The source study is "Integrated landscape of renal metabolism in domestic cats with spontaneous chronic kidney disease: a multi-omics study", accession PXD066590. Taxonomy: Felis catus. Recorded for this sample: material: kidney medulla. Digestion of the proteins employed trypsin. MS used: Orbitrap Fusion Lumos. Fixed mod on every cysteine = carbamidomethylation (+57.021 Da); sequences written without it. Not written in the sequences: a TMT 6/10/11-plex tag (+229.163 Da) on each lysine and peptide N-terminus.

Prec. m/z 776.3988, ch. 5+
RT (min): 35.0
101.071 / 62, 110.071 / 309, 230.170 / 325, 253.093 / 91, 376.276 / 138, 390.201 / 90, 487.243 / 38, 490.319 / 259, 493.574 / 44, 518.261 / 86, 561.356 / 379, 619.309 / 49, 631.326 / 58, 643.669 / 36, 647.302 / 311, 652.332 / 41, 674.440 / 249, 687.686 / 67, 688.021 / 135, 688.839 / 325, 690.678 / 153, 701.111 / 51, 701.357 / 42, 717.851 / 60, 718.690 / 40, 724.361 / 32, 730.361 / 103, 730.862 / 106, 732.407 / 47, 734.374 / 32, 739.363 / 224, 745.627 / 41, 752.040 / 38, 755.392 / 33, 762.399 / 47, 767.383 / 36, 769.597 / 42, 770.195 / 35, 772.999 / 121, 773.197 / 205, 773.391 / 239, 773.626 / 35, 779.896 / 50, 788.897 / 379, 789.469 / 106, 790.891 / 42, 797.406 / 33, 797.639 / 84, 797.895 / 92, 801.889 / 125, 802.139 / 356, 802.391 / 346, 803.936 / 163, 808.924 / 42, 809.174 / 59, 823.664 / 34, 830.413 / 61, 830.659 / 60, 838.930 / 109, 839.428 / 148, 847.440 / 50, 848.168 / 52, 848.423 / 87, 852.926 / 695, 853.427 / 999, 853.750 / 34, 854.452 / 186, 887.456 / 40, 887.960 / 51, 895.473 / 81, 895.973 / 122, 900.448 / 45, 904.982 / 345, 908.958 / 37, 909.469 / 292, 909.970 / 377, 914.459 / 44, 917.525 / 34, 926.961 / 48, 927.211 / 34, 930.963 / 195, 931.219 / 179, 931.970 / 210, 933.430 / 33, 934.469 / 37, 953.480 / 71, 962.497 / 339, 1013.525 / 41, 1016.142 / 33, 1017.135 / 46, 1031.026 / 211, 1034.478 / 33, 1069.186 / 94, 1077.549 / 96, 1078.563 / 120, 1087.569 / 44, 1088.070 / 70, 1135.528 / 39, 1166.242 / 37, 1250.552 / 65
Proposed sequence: CQEPCKDTVQIHDTTGKDCQDIANK (confidence 99%)
Mass error: -0.1 ppm | Matched intensity: 69% | Source protein: Fibrinogen C-terminal domain-containing protein (FGG, A0ABI7Z2I8) | Protein's organism: Felis catus
Annotated peaks: 101.071 (Imm-Q); 110.071 (Imm-H); 230.170 (cleaved tag); 253.093 (int. HD); 376.276 (y1); 390.201 (b1); 490.319 (y2); 518.261 (b2); 561.356 (y3); 619.309 (a3); 631.326 (b6^2); 647.302 (b3); 652.332 (b12^3); 674.440 (y4); 687.686 (y14^3); 688.021 (y14^3 isotope); 688.839 (b7^2); 690.678 (b13^3); 724.361 (b14^3); 730.361 (b8-18^2); 730.862 (b8-18^2 isotope); 734.374 (int. CKDT); 739.363 (b8^2); 772.999 (precursor-17^5); 773.197 (precursor-17^5 isotope); 773.391 (precursor-17^5 2nd isotope); 779.896 (b9-18^2); 788.897 (b9^2); 789.469 (y5); 803.936 (y10^2); 852.926 (b10^2); 853.427 (b10^2 isotope); 854.452 (y11^2); 895.973 (y12-18^2); 904.982 (y12^2); 909.469 (b11^2); 909.970 (b11^2 isotope); 917.525 (y6); 962.497 (y13^2); 1031.026 (y14^2); 1077.549 (y7); 1078.563 (y15-18^2); 1087.569 (y15^2); 1088.070 (y15^2 isotope)